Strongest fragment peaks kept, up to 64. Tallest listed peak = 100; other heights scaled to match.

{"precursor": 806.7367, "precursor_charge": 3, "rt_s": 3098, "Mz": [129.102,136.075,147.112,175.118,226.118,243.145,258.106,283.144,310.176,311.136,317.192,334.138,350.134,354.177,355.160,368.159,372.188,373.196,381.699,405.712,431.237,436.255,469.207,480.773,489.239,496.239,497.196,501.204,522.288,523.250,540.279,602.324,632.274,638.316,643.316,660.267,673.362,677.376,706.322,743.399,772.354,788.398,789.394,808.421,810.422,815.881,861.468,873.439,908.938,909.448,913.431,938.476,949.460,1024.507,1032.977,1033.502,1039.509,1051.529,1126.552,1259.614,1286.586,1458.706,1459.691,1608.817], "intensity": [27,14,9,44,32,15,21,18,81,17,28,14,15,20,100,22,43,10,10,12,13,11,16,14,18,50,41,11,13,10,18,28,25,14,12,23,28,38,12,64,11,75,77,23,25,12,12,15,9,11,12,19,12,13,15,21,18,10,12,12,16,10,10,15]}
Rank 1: LRGPNHSVVTAC[Carbamidomethyl]STGAHAIGDAAR
Match probability: 0.99
Formula: C99H164N36O33S; Theoretical neutral mass: 2417.1982 Da; Error: -4.1 ppm; Matched intensity: 24%; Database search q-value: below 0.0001; Precursor neutral mass: 2417.188 Da; Order taken from the database: L1-S7, T10-A11, S13-T14, G15-A16, G20-D21
Fragment annotation: {"y1": 175.118, "y3": 317.192, "y5": 489.239, "y6": 602.324, "y7": 673.362, "y8": 810.422, "y8²⁺": 405.712, "y10": 938.476, "y12": 1126.552, "y13": 1286.586, "b7²⁺": 381.699, "b8": 861.468, "b8²⁺": 431.237, "b9²⁺": 480.773, "b18²⁺": 908.938, "b10-H2O²⁺": 522.288, "b12-NH3²⁺": 638.316, "internal DAA": 258.106, "b18²⁺+i": 909.448}

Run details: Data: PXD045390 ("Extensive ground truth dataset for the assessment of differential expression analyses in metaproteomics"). Digestion enzyme: trypsin. Run on Orbitrap Exploris 480, fragmented with HCD.